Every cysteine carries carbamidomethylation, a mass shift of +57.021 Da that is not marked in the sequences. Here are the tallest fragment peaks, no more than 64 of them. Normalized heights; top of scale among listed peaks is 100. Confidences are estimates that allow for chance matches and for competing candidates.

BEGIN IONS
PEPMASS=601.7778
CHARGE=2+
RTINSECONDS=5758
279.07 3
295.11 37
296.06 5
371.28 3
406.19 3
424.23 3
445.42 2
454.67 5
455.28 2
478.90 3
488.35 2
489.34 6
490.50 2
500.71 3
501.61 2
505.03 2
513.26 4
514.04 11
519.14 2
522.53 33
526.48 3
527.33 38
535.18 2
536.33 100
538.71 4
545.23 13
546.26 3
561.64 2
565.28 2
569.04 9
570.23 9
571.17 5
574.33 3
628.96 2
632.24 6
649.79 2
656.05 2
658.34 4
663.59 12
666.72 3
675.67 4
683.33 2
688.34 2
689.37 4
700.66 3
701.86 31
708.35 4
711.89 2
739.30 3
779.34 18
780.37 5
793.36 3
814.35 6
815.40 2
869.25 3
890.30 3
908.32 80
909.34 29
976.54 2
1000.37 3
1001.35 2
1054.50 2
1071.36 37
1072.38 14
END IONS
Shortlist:
- DSWRSFEYL, 99%
Theoretical neutral mass: 1201.5404 Da
Share of listed intensity explained: 65%
Bond coverage: 7 of 8
Protein match: Zuotin (zuo1, Q9Y7I8)
Residues: 227-235
Labelled peaks:
| m/z | ion |
|---|---|
| 295.11 | y2 |
| 424.23 | y3 |
| 658.34 | y5 |
| 814.35 | y6 |
| 1000.37 | y7 |
| 500.71 | y7++ |
| 545.23 | b4 |
| 632.24 | b5 |
| 779.34 | b6 |
| 908.32 | b7 |
| 1071.36 | b8 |
| 536.33 | b8++ |
| 406.19 | y3-H2O |
| 890.30 | b7-H2O |
| 527.33 | b8-H2O++ or b4-H2O |
| 546.26 | b4 M+1 |
| 780.37 | b6 M+1 |
| 815.40 | y6 M+1 |
| 909.34 | b7 M+1 |
| 1001.35 | y7 M+1 |
| 1072.38 | b8 M+1 |

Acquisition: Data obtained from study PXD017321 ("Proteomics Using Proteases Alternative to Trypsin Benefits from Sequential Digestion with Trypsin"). Derived from Schizosaccharomyces pombe OY26. Conditions of this sample: strain: oy26; material: whole cell lysate; extract: in-gel digest with AspN. Proteins were digested with Asp-N. The peptide ions were fragmented by CID; the mass spectrometer was LTQ Orbitrap Elite. The fragment scans are low resolution (about ±0.5 m/z).